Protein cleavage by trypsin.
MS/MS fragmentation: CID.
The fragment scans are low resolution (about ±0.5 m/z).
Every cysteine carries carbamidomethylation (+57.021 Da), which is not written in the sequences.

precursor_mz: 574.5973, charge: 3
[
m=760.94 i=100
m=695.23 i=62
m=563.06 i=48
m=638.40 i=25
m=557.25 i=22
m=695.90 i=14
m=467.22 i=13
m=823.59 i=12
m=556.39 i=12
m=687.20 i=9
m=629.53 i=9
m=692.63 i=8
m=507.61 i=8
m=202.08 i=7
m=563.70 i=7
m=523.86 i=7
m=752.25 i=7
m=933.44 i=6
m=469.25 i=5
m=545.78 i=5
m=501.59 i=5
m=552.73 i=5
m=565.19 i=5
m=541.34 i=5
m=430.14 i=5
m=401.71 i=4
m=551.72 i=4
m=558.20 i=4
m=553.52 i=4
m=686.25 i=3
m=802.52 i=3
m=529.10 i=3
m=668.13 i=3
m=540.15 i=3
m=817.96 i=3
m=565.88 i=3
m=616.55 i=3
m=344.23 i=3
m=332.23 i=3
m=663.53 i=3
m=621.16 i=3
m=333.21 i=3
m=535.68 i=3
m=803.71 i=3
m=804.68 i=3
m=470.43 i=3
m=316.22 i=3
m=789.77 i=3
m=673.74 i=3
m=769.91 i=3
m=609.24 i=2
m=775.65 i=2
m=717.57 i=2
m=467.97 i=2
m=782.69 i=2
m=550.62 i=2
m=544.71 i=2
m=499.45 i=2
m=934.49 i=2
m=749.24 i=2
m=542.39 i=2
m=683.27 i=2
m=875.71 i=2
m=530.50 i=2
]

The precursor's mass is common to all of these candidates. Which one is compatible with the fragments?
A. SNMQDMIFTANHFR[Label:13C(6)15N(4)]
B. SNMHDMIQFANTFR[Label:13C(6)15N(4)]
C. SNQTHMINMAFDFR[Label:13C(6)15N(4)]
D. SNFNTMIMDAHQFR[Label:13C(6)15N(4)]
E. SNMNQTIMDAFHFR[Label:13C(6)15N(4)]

Candidate E, SNMNQTIMDAFHFR[Label:13C(6)15N(4)]. Matches among the b and y ions: 8 for A, 9 for B, 9 for C, 8 for D and 18 for E.

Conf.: confident, 99%
Peak identities:
202.08: b2
332.23: y2
467.22: y7 2+
469.25: y3
507.61: y12 3+
523.86: y8 2+
557.25: b5-H2O
629.53: y10-H2O 2+
638.40: y10 2+
695.23: y11 2+
760.94: y12 2+
802.52: y6
817.96: y13 2+
933.44: y7
934.49: y7 isotope